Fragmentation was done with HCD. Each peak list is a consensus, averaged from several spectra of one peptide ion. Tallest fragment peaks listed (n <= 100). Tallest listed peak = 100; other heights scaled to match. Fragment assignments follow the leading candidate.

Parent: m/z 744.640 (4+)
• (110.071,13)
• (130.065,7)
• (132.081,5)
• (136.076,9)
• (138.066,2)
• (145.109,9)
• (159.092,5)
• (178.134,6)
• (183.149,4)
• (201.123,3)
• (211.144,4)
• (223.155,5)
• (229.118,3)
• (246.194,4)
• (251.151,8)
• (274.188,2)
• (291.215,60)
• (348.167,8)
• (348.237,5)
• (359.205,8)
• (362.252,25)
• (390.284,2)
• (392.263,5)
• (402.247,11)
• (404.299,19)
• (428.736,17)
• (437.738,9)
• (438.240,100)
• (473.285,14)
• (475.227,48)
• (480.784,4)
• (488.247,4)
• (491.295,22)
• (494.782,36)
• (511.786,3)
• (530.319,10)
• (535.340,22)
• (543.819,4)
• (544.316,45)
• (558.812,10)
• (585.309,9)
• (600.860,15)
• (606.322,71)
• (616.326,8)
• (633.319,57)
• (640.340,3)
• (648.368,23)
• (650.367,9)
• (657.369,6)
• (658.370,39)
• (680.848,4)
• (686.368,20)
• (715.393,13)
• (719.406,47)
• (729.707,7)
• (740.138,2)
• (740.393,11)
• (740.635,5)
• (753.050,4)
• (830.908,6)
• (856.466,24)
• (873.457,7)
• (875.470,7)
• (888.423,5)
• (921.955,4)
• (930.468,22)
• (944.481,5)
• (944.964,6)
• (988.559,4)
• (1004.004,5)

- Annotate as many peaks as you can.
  {"110.071": "H immonium", "145.109": "tag ion", "159.092": "W immonium", "201.123": "DI-CO internal", "223.155": "LH-CO internal", "229.118": "DI internal", "251.151": "LH internal", "274.188": "y1-NH3", "291.215": "y1", "359.205": "b2", "362.252": "y2", "402.247": "EK[iTRAQ4plex] internal", "428.736": "y6^2+", "438.240": "b5^2+", "473.285": "y3-H2O", "488.247": "b3", "491.295": "y3", "494.782": "b6^2+", "544.316": "b7^2+", "558.812": "y8^2+", "600.860": "b8^2+", "606.322": "y4", "616.326": "y9^2+", "658.370": "b9^2+", "680.848": "y10^2+", "715.393": "b10^2+", "719.406": "y5", "740.138": "precursor-H2O^4+", "753.050": "b16^3+", "830.908": "y12^2+", "856.466": "y6", "875.470": "b5", "888.423": "y13^2+", "921.955": "b13-NH3^2+", "930.468": "b13^2+", "944.964": "y14^2+", "988.559": "b6", "1004.004": "b14^2+"}

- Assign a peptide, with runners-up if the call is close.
  [iTRAQ4plex]-VDEK[iTRAQ4plex]DIVLDNWEDFLHIDEAK[iTRAQ4plex]
Probability: 0.99

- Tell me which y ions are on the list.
  y1, y2, y3, y4, y5, y6, y8, y9, y10, y12, y13 and y14.

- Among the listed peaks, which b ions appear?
  b2, b3, b5, b6, b7, b8, b9, b10, b13, b14 and b16.